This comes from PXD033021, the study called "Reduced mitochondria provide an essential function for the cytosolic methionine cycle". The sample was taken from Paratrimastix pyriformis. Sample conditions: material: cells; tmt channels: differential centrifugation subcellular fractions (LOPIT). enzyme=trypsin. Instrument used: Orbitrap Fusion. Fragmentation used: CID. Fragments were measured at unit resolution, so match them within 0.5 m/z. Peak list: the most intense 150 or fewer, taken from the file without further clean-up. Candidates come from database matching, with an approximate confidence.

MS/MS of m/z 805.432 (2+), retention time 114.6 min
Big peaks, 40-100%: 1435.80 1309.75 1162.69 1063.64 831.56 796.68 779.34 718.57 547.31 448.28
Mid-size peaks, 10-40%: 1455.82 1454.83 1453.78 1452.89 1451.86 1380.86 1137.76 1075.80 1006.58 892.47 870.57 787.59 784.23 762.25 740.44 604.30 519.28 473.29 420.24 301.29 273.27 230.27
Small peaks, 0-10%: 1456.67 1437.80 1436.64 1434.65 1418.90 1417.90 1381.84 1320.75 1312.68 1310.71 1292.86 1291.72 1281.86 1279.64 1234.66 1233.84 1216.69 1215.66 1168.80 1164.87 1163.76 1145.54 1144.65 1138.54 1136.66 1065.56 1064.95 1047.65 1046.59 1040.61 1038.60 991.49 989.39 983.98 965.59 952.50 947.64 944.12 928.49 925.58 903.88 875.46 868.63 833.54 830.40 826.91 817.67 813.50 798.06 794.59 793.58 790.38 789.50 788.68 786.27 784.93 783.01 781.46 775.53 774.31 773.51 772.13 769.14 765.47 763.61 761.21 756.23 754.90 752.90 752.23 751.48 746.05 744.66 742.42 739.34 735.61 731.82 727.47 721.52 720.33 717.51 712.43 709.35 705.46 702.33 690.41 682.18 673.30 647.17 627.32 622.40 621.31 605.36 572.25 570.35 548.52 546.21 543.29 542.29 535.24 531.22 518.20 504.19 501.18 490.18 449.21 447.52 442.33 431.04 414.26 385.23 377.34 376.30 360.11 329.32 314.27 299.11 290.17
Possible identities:
  [TMT6plex]-AFVGNLPFSASDR	0.99
PTMs: a TMT 6/10/11-plex tag on the N-terminus
Calculated monoisotopic mass: 1608.8463 Da
Share of listed intensity explained: 62%
Bonds covered: 11 of 12
Protein: RRM domain-containing protein (PAPYR_2033, A0ABQ8UUN9)
Location: 168-180
Organism: Paratrimastix pyriformis
Measured neutral mass: 1608.849 Da
What each peak is: 290.17 y2; 448.28 y4; 535.24 y5; 779.34 y7; 892.47 y8; 1006.58 y9; 1063.64 y10; 1162.69 y11; 1309.75 y12; 301.29 b1; 547.31 b3; 604.30 b4; 718.57 b5; 831.56 b6; 1075.80 b8; 1233.84 b10; 1320.75 b11; 1435.80 b12; 875.46 y8-17; 1046.59 y10-17; 1291.72 y12-18; 813.50 b6-18; 1215.66 b10-18; 273.27 a1; 420.24 a2; 519.28 a3; 690.41 a5; 796.68 precursor-18^2; 449.21 y4+i; 605.36 b4+i; 1163.76 y11+i; 1234.66 b10+i; 1310.71 y12+i; 1436.64 b12+i